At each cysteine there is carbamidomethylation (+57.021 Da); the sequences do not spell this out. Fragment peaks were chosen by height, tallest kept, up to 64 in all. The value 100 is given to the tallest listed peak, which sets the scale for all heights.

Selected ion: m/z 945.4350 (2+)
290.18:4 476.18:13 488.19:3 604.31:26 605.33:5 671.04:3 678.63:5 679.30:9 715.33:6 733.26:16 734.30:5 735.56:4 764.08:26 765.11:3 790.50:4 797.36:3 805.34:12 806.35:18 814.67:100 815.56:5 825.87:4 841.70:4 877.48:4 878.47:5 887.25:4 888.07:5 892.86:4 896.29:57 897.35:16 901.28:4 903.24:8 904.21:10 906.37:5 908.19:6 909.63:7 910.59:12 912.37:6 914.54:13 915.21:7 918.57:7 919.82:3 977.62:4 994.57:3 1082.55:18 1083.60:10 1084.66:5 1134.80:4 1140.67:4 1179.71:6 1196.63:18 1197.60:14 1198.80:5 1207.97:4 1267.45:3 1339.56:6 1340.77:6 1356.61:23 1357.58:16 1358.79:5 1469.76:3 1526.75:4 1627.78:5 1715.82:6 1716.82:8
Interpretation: VYTGLCNWYEKWDR, confident, 99%
PTMs: only the fixed ones
Monoisotopic mass: 1888.8567 Da
Precursor error: -0.6 ppm
Source protein: Metalloproteinase inhibitor 3 (TIMP3, P26652)
Species: Gallus gallus
Measured neutral mass: 1888.855 Da
Order not shown by the fragments: V1-Y2
Ion assignments: 290.18 y2, 476.18 y3, 604.31 y4, 605.33 y4+i, 715.33 y5-H2O, 733.26 y5, 734.30 y5+i, 735.56 y10²⁺, 764.08 y11²⁺, 790.50 b7-H2O, 805.34 y12-H2O²⁺, 814.67 y12²⁺, 878.47 y6-H2O, 896.29 y6, 897.35 y6+i, 994.57 b8, 1082.55 y7, 1083.60 y7+i, 1196.63 y8, 1197.60 y8+i, 1339.56 y9-NH3, 1356.61 y9, 1357.58 y9+i, 1469.76 y10, 1526.75 y11, 1627.78 y12, 1715.82 b13

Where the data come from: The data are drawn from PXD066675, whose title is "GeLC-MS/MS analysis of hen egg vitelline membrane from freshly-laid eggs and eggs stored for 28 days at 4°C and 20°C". Material from Gallus gallus was analysed. Experimental condition: strain: Lohmann Tradition laying hens; material: egg vitelline membrane; time: 28 days storage; treatment: storage at 4 °C. Digestion: trypsin. Analysis was carried out on LTQ Orbitrap Velos. Fragment masses are of low resolution, good to about 0.5 m/z.